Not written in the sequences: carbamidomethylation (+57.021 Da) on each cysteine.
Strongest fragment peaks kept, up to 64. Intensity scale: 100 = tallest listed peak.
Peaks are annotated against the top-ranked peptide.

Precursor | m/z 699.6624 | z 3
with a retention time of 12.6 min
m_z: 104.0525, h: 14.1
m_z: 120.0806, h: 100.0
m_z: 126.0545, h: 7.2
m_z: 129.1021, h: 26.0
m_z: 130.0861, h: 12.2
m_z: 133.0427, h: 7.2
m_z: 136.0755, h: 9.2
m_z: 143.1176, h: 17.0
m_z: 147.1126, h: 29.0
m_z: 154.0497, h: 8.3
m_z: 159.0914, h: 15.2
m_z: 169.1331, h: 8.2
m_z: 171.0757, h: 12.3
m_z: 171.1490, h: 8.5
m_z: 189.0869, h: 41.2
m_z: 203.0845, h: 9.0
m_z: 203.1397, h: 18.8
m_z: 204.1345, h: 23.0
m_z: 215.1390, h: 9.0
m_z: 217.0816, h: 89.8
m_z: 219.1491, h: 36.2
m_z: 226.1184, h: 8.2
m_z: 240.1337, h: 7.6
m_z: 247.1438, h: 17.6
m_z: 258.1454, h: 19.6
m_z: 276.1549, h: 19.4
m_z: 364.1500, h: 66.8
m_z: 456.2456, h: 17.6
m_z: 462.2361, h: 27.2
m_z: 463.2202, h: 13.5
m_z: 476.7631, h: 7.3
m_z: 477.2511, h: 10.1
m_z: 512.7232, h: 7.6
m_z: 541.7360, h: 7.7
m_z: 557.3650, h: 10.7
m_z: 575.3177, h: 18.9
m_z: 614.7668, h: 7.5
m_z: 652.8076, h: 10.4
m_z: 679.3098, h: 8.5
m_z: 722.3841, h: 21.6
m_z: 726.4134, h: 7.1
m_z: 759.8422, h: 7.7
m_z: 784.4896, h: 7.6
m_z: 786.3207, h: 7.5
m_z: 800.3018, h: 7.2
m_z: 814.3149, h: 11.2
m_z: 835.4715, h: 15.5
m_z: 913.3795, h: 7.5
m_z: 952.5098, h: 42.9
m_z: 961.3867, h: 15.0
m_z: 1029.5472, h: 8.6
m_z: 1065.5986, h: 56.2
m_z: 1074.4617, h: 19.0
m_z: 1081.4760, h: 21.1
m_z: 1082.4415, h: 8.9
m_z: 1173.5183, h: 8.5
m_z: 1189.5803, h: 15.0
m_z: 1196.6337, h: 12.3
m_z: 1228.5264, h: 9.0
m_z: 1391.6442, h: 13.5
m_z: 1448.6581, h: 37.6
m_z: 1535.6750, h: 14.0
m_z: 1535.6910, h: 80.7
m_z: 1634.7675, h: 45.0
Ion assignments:
imm(F)	120.08
y1-H2O	129.10
y1-NH3	130.09
imm(C(cam))	133.04
y1	147.11
imm(W)	159.09
a2	189.09
b2	217.08
internal FV-CO	219.15
internal FV	247.14
y2-H2O	258.15
y2	276.15
b3	364.15
y3	462.24
b4	463.22
y4	575.32
y10²⁺	652.81
y5	722.38
y13-NH3²⁺	759.84
y6	835.47
y8	1029.55
y9	1189.58
y11	1391.64
y12	1448.66
y13	1535.69
y14	1634.77
First choice: SEFVVSGSDCGHIFLWEK
ID confidence: confident, 99%
Modifications: only the fixed ones
Explained intensity: 62%
Backbone bonds with an ion: 15 of 17
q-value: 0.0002
Observed mass: 2095.965 Da
Stretches of unproven order: S1-E2, G11-H12

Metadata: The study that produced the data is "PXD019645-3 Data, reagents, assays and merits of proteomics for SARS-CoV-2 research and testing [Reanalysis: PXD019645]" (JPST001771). Conditions of this sample: material: cells. The proteins were cleaved with trypsin. Mass spectrometer used: Orbitrap Fusion Lumos.